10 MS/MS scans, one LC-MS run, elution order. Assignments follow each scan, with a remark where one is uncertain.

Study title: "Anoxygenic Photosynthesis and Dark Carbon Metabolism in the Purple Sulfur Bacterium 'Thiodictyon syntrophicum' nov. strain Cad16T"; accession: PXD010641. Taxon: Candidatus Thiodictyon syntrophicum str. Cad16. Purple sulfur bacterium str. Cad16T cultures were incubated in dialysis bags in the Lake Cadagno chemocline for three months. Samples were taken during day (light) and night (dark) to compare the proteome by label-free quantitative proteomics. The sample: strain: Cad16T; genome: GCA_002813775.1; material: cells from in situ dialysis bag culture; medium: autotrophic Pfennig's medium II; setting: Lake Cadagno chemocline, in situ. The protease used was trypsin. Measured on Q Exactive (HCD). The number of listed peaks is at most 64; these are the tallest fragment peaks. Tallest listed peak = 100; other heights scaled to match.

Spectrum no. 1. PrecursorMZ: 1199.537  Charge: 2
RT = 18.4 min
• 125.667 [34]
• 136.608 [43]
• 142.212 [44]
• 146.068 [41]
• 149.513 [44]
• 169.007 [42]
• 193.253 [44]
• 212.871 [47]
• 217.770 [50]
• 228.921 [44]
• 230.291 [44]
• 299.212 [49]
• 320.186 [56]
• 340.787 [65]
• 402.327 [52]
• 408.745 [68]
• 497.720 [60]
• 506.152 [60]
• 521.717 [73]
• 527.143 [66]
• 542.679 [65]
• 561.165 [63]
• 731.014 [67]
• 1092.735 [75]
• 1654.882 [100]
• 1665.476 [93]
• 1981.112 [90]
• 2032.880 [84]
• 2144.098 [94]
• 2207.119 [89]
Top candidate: no peptide assigned

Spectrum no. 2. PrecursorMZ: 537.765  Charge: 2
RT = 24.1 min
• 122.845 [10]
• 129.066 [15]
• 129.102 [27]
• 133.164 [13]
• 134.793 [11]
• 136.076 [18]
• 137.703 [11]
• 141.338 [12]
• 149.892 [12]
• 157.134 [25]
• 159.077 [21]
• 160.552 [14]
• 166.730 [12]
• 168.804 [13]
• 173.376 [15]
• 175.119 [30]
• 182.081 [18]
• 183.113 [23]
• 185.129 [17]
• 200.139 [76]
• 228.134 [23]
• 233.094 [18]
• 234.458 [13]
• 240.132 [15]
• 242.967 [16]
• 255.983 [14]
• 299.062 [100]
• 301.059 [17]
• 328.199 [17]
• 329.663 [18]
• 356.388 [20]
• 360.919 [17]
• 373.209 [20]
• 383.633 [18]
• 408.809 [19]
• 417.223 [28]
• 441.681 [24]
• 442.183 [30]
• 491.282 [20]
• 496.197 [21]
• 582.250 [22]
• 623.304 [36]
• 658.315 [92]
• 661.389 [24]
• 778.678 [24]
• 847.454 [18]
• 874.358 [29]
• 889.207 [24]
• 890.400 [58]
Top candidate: no peptide assigned

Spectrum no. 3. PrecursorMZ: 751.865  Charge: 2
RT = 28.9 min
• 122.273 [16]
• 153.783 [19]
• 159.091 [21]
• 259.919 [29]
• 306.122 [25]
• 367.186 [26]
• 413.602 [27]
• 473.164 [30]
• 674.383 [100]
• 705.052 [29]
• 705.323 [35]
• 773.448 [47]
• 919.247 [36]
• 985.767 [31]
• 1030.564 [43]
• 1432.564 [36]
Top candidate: ADNGDAWVEVNGKK - 60%
Annotation:
674.383 → y6
773.448 → y7
1030.564 → y9
473.164 → b5
159.091 → W immonium

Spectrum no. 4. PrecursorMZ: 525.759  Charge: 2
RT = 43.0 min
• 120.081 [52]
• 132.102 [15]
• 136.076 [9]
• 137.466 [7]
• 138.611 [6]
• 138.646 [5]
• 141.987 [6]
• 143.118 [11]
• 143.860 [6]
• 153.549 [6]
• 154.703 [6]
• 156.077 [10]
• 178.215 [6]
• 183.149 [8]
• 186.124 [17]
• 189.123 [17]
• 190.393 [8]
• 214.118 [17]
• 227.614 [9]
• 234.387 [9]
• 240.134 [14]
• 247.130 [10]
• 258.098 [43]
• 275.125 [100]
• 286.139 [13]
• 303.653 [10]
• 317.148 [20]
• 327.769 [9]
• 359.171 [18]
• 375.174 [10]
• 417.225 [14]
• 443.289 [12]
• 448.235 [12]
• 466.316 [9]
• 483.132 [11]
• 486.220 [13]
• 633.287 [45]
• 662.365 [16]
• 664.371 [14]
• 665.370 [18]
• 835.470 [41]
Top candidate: no reliable match

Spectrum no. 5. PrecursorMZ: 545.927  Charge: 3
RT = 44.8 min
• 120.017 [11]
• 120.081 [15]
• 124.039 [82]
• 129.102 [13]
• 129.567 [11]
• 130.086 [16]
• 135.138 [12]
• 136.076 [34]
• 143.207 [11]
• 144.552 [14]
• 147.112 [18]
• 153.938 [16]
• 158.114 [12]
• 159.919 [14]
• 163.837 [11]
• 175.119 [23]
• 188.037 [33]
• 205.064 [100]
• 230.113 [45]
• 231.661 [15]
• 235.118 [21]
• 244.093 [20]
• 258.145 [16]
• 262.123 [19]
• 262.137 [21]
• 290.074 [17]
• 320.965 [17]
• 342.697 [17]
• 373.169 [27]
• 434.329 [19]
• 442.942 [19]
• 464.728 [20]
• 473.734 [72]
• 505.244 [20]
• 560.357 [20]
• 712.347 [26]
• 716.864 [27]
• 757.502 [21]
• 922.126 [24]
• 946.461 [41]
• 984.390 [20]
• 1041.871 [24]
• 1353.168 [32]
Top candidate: GM[+15.9949]LSGLDPHSSYLDK - 90%
Modifications: oxidation on M2 | Theoretical neutral mass: 1634.7610 Da | Share of listed intensity explained: 38%
Annotation:
205.064 → b2
473.734 → y8^2+
946.461 → y8
136.076 → Y immonium
373.169 → internal SGLD
712.347 → y6
262.137 → y2
464.728 → y8-H2O^2+
147.112 → y1
258.145 → internal LSG
130.086 → y1-NH3
129.102 → y1-H2O

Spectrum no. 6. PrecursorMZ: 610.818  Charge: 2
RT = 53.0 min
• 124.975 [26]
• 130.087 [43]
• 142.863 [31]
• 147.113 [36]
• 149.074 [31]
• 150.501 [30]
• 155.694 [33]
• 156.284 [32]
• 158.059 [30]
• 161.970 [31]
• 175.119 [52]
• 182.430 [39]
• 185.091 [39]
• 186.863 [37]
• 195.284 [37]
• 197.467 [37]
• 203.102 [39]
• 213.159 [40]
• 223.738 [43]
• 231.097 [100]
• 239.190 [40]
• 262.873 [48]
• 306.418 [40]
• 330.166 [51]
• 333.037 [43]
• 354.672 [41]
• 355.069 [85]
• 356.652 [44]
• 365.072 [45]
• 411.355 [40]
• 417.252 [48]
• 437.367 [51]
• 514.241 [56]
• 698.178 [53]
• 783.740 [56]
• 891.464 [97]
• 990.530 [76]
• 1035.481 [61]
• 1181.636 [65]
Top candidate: TEVAAAFENIR - 45%
Annotation:
231.097 → b2
891.464 → y8
990.530 → y9
175.119 → y1
330.166 → b3
203.102 → a2

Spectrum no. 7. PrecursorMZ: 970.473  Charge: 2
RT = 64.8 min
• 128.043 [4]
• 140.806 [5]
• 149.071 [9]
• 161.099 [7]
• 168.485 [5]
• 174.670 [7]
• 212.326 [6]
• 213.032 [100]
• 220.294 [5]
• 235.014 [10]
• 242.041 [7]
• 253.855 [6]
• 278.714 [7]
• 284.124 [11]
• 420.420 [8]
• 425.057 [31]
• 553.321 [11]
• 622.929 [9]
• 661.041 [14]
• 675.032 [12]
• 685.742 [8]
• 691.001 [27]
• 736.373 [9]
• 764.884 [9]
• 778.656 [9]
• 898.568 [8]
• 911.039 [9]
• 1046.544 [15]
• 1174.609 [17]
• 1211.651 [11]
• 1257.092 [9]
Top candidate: ADPAGGPEAGAGLIEIDSSGR - 90%
Modifications: none | Theoretical neutral mass: 1938.9283 Da | Share of listed intensity explained: 15%
Annotation:
1174.609 → y12
1046.544 → y10
284.124 → b3
736.373 → y15^2+
764.884 → y16^2+

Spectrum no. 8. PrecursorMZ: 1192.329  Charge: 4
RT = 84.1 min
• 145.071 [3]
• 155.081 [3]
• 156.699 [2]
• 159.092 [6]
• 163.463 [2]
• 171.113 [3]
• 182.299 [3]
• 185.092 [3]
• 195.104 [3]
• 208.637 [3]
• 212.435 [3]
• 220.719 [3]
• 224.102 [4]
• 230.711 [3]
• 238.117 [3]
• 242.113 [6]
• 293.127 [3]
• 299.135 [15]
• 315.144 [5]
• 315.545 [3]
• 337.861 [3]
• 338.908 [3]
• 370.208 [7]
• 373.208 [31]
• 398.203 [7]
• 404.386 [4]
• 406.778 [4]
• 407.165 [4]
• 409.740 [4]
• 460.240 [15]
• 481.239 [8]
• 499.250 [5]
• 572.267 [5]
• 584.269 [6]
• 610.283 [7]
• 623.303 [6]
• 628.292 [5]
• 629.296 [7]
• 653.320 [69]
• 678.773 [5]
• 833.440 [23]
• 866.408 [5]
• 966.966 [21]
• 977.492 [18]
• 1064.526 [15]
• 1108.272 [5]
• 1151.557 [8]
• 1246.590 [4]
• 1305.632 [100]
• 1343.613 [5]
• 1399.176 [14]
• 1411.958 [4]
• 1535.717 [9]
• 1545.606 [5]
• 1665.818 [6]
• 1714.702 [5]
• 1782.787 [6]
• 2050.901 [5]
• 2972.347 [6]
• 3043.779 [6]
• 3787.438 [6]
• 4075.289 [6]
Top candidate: no reliable match

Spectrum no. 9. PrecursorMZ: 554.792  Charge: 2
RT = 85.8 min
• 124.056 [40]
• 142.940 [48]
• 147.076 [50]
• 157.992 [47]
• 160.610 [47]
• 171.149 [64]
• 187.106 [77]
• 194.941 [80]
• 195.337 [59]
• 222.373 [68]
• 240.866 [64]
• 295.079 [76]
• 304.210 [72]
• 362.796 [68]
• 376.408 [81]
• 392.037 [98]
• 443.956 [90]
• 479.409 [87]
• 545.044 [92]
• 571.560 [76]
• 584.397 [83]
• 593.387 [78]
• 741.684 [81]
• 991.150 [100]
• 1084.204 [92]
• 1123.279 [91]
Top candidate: unassigned

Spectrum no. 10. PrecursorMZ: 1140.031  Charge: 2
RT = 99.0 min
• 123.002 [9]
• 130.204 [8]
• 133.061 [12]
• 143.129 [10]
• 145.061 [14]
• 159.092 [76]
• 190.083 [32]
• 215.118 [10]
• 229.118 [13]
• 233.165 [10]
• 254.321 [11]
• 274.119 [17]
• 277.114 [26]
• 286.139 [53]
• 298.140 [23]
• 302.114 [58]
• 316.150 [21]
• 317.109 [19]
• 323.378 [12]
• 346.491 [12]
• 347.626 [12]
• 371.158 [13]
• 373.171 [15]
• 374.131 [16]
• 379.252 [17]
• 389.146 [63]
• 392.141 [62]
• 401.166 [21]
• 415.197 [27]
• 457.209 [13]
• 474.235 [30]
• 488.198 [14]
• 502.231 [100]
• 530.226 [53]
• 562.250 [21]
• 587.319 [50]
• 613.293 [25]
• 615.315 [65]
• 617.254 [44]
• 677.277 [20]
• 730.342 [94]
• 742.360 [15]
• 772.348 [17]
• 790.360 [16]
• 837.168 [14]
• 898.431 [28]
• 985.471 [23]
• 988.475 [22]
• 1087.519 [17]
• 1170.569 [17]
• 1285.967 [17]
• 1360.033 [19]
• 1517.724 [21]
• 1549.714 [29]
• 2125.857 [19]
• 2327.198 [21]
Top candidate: unassigned